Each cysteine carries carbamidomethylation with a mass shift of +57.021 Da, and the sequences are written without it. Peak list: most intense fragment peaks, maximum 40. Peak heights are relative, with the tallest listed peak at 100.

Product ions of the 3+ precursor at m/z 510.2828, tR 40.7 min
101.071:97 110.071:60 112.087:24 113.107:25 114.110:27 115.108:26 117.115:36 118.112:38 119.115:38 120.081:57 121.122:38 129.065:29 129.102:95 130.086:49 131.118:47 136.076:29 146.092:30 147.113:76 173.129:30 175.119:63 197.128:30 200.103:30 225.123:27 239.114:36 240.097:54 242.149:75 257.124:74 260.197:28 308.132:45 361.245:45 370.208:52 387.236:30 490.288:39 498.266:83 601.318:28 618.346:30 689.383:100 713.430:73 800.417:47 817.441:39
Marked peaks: y1 147.113, y2 260.197, y3 361.245, y4 490.288, y5 618.346, y6 689.383, y7 817.441, b2 242.149, b3 370.208, b4 498.266, y1-H2O 129.102, y1-NH3 130.086, y5-NH3 601.318, y7-NH3 800.417, b2-NH3 225.123, Q immonium 101.071
Interpretation: LQQQLTQAQETLK, 99%
Formula: C65H113N19O23; Theoretical neutral mass: 1527.8257 Da; Intensity explained: 48%; From protein: Transducin beta-like protein 2 (TBL2, Q9Y4P3); Species: Homo sapiens; Measured neutral mass: 1527.827 Da

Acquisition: Sample: Homo sapiens. Experimental condition: material: colon tissue; method: LC-MS/MS, Q Exactive HF. The peptides result from digestion with trypsin. Fragmentation = HCD.